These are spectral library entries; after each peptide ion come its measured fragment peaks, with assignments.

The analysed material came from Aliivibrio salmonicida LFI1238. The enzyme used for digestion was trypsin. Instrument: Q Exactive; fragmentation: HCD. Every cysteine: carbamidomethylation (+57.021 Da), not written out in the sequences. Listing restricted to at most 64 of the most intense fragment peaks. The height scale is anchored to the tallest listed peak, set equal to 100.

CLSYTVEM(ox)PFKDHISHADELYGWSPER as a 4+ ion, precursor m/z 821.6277
225.098 4 internal SH
228.116 3
229.100 12
229.118 3 internal VE
246.127 100 a2
247.110 2 internal YT-H2O
248.122 5
249.159 2
251.102 7 internal SY
253.093 3 internal DH
259.074 3 internal EM(ox)-H2O
265.118 2 internal YT
274.122 21 b2
277.085 3 internal EM(ox)
330.166 3 internal TVE
334.140 10 internal SYT-H2O
343.143 11 b3-H2O
344.127 3
346.176 4
352.150 7 internal SYT
361.154 17 b3
366.177 3 y6 2+
373.223 2 internal PFK
384.187 6 y3-NH3
401.214 11 y3
405.212 2
433.208 5
471.218 2 y4-NH3
488.247 17 y4
674.324 8 y5
701.358 6
730.333 4 y12 2+
731.346 32 y6
738.395 3 internal PFKDHI
773.850 3 y13 2+
829.453 2
894.410 26 y7
898.919 4 y15 2+
899.424 6 y15 2+ M+1
921.097 4
956.431 2 y16 2+
982.793 3
983.128 6
1002.445 3
1004.126 5 y25 3+
1007.493 8 y8
1020.482 3 y17 2+
1136.537 9 y9
1142.543 12 y19 2+
1148.548 3
1166.443 3
1184.062 3
1184.562 5
1239.574 2
1248.581 3
1251.564 11 y10
1277.592 2
1281.084 3
1298.614 2
1322.601 13 y11
1459.661 4 y12
1546.691 10 y13
1660.778 2
1796.837 3 y15
Certainty: almost certain, 99%

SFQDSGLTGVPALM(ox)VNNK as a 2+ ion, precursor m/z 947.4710
169.097 7 internal PA
173.128 12
175.119 6
186.087 5
201.123 10
207.113 40 a2
226.118 5
227.066 8
235.108 19 b2
244.093 24 internal QD
258.145 7 internal SGL
260.087 5 internal DSG
261.155 9 y2
272.172 10
275.172 5
276.134 12 internal FQ
282.181 10 internal PAL
313.114 5 internal QDS-H2O
314.098 6
331.125 9 internal QDS
345.177 5
353.109 5
358.172 5 y3-NH3
363.166 10 b3
365.218 9
371.120 6
373.170 5 internal DSGL
375.198 19 y3
391.160 9 internal FQD
429.216 18 internal PALM(ox)
456.207 5
474.267 17 y4
478.193 10 b4
528.285 13 internal PALM(ox)V
542.305 7
557.304 13 y5-CH4SO
586.223 5
604.236 5 b6-H2O
621.303 15 y5
622.246 7 b6
642.326 6 internal PALM(ox)VN
670.388 8 y6-CH4SO
712.410 11
717.316 5 b7-H2O
734.386 9 y6
735.329 6 b7
821.451 9
838.477 65 y8-CH4SO
841.451 12
885.452 12 y8-NH3
902.476 100 y8
954.536 6
974.454 5 b10-H2O
992.502 6
994.570 12 y10-CH4SO
1001.541 5 y9
1058.565 19 y10
1068.581 10
1095.615 14 y11-CH4SO
1159.613 20 y11
1215.651 8
1238.652 46
1265.720 5 y13-CH4SO
1329.720 6 y13
Certainty: almost certain, 99%